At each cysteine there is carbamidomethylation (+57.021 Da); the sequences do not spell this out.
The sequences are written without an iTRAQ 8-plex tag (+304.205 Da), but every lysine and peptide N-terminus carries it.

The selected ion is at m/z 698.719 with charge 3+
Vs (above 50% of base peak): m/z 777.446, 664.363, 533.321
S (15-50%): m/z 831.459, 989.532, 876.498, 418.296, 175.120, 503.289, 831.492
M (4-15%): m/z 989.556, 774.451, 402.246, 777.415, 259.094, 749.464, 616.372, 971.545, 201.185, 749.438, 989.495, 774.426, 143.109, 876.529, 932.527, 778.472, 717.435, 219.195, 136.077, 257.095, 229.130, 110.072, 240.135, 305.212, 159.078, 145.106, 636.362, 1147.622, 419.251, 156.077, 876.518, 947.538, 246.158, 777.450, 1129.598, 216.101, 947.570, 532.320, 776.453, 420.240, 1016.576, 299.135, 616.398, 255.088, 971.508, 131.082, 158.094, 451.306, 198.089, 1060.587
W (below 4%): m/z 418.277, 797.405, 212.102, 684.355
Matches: {"LDMLVASAGTGGTITGVAR": 0.99}
PTMs: only the fixed ones
Chemical formula: C82[13C]7H156N25[15N]O29S
Matched intensity: 53%
Bonds covered: 17 of 18
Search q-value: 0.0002
From protein: Cystathionine beta-synthase (CBS, A0ABI7ZK01)
Location: 487-505
Precursor neutral mass: 2093.135 Da
Stretches of unproven order: G16-V17
Peaks accounted for: int(AS-CO) (131.082), y1-NH3+ (158.094), int(AS) (159.078), y1+ (175.120), y2-NH3+ (229.130), y2+ (246.158), tag ion (305.212), y4+ (402.246), b1+ (418.296), y5+ (503.289), b2+ (533.321), y6+ (616.372), a3+ (636.362), b3+ (664.363), y7+ (717.435), y8+ (774.451), b4+ (777.450), y9+ (831.459), b5+ (876.518), y10+ (932.527), b6+ (947.538), y11-H2O+ (971.545), y11+ (989.532), b7-H2O+ (1016.576), y12+ (1060.587), y13-H2O+ (1129.598), y13+ (1147.622)

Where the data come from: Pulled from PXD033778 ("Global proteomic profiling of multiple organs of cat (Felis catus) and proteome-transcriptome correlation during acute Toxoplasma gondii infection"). Organism of origin: Felis catus. The sample: time: 7 days post-infection. Proteolysis was carried out with trypsin. What were the spectra measured on? TripleTOF 5600.